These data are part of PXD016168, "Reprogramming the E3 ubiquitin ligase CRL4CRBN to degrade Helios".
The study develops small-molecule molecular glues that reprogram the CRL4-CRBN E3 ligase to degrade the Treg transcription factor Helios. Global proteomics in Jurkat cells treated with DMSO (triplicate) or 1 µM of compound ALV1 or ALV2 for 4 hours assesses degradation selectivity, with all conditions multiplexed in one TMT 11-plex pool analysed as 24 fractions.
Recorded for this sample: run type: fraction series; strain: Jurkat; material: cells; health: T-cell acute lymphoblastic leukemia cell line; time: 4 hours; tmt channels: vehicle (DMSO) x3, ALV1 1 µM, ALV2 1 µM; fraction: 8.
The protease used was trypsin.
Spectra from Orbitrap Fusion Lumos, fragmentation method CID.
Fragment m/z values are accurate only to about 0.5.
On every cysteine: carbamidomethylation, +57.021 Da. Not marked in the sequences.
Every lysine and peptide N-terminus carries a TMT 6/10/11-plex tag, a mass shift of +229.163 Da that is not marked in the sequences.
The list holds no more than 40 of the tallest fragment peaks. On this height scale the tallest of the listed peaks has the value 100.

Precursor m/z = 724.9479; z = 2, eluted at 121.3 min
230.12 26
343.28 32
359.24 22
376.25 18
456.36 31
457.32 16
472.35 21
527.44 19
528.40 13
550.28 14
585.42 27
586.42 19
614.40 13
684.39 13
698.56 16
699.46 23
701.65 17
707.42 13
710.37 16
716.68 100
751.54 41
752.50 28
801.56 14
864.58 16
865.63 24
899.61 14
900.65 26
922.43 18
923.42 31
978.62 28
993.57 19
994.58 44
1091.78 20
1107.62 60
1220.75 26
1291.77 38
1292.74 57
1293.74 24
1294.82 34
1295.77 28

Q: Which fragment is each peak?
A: 359.24 b1 | 376.25 y1 | 472.35 b2 | 585.42 b3 | 698.56 b4 | 751.54 y4 | 864.58 y5

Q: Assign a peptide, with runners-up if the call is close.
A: EILINNFK
Certainty: 0.99
Other candidates: none

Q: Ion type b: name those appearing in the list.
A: b1, b2, b3 and b4.

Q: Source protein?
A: Serine/threonine-protein kinase ATR (ATR, Q13535), residues 1027 to 1034.

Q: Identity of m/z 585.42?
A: The peak at m/z 585.42 belongs to b3, i.e. the first 3 residues (EIL), charge 1+.